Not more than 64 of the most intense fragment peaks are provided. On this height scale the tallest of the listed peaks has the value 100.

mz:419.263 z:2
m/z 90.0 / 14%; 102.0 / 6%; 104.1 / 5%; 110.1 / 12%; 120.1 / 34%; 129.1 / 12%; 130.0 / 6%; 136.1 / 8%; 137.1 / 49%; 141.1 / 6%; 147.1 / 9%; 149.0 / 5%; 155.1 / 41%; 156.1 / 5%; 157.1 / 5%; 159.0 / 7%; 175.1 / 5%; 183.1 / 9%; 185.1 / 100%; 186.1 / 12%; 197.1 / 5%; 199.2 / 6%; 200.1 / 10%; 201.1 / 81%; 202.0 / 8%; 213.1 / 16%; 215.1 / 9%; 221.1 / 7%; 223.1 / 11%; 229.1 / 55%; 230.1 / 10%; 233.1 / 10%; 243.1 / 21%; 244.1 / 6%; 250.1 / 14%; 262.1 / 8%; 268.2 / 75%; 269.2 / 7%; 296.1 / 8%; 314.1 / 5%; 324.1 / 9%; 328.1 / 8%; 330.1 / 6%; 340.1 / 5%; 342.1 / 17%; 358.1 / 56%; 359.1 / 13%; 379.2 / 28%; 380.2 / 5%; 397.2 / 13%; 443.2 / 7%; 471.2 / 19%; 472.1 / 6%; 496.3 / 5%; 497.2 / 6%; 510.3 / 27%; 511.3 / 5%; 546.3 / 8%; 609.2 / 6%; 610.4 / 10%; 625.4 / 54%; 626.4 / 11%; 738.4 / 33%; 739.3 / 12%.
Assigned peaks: 155.1: y1 +K(+8), 268.2: y2 +L, 397.2: y3 +E, 510.3: y4 +L, 625.4: y5 +D, 738.4: y6 +L, 213.1: b2 +VL, 328.1: b3 +D, 137.1: y1-H2O, 250.1: y2-H2O, 379.2: y3-H2O, 185.1: a2, 511.3: y4 M+1, 626.4: y5 M+1, 739.3: y6 M+1
ID: VLDLELK(+8)
Assignment confidence: 0.99
PTMs: a heavy SILAC label on K7; Chemical formula: C32[13C]6H68N6[15N]2O12; Monoisotopic mass: 836.5099 Da; Explained intensity: 44%; Species: Homo sapiens; Residues the ladder does not order: none

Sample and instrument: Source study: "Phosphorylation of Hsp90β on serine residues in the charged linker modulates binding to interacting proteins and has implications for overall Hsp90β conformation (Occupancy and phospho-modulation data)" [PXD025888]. The origin of the sample is Homo sapiens. Run on Orbitrap Fusion. Fragment tolerance: 0.5 m/z.